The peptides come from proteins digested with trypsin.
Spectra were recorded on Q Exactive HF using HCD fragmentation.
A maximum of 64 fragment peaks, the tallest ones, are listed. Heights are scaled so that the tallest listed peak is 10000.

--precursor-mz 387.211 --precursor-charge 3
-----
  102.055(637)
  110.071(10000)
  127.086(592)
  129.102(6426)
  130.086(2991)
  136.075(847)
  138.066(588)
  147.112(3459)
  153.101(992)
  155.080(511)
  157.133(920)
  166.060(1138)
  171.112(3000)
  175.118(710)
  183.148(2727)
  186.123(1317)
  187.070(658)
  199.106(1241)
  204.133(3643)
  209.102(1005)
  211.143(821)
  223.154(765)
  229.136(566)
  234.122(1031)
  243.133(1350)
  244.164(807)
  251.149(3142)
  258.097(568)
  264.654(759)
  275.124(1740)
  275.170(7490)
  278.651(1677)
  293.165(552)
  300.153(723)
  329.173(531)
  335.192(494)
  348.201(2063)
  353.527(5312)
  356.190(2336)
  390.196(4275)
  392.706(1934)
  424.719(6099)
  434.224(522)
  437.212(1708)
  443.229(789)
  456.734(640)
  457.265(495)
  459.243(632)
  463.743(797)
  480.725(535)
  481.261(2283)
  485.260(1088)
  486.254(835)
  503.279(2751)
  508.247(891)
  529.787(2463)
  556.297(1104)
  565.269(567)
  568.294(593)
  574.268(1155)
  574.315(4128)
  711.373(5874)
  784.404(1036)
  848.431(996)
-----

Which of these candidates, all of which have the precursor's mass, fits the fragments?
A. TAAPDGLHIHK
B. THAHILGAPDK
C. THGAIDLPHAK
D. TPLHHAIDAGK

Option D: TPLHHAIDAGK.

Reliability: high
Annotated peaks:
mz,ion
147.112,y1
204.133,y2
275.170,y3
390.196,y4
503.279,y5
574.315,y6
711.373,y7
356.190,y7^2
848.431,y8
424.719,y8^2
481.261,y9^2
529.787,y10^2
353.527,y10^3
199.106,b2
329.173,b6^2
443.229,b8^2
129.102,y1-18
130.086,y1-17
186.123,y2-18
486.254,y5-17
568.294,b5-18
434.224,b8-18^2
171.112,a2
183.148,internal PL-28
187.070,internal DA
209.102,internal HA
211.143,internal PL
223.154,internal LH-28
251.149,internal LH
275.124,internal HH
300.153,internal AID
348.201,internal PLH
437.212,internal HAID
459.243,internal LHHA
485.260,internal PLHH
556.297,internal PLHHA
110.071,imm. H